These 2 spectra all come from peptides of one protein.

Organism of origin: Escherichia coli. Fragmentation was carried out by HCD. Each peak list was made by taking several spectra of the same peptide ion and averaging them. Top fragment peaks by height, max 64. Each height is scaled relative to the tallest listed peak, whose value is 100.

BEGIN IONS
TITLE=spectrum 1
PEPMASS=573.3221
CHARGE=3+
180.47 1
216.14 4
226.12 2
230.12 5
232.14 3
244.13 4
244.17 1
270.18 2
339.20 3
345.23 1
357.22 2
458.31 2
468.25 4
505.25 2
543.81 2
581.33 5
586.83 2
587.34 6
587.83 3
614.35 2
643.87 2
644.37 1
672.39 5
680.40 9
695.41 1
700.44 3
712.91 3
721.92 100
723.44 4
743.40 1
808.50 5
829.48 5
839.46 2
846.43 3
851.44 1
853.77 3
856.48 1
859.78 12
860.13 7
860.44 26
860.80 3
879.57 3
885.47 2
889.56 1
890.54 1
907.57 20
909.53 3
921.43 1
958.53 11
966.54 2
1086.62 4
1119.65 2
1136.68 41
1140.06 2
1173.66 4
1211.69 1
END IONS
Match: M[Oxidation]KVGLSKEEIELLGR (confident)
Fragment matches: 232.14 (y2), 345.23 (y3), 458.31 (y4), 700.44 (y6), 829.48 (y7), 958.53 (y8), 1086.62 (y9), 543.81 (y9 2+), 1173.66 (y10), 643.87 (y11 2+), 672.39 (y12 2+), 721.92 (y13 2+), 712.91 (y13-H2O 2+), 216.14 (internal SK), 270.18 (internal VGL), 357.22 (internal VGLS), 644.37 (y11 2+ 13C)

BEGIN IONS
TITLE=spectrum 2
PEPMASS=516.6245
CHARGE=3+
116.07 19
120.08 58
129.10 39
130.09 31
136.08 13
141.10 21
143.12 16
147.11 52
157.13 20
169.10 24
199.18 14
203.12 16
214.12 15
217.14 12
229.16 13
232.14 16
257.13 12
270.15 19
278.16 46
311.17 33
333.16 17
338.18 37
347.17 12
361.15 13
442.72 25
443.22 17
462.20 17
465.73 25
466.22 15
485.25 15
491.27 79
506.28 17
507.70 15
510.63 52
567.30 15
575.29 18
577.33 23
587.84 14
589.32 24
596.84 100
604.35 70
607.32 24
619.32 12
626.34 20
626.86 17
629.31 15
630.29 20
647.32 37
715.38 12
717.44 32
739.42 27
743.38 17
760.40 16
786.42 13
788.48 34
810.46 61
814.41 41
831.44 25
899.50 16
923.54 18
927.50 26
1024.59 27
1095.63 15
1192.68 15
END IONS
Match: QGAVPATIAIIGGVMK with a sodium ion in place of a proton (+21.982 Da) (unlocalised) (confident)
Fragment matches: 169.10 (y1), 626.34 (y6), 739.42 (y7), 810.46 (y8), 923.54 (y9), 1024.59 (y10), 1095.63 (y11), 1192.68 (y12), 596.84 (y12 2+), 257.13 (b3), 587.84 (y12-H2O 2+), 338.18 (b4-H2O), 506.28 (b6-H2O), 607.32 (b7-H2O), 510.63 (prec-H2O 3+), 214.12 (internal GGV), 270.15 (internal PAT)

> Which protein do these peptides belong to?
Pseudouridine-5'-phosphate glycosidase (psuG, P33025).

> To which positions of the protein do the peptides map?
QGAVPATIAIIGGVMK (58-73), MKVGLSKEEIELLGR (72-86).

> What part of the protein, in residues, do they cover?
29 of 312 residues; coverage 9%.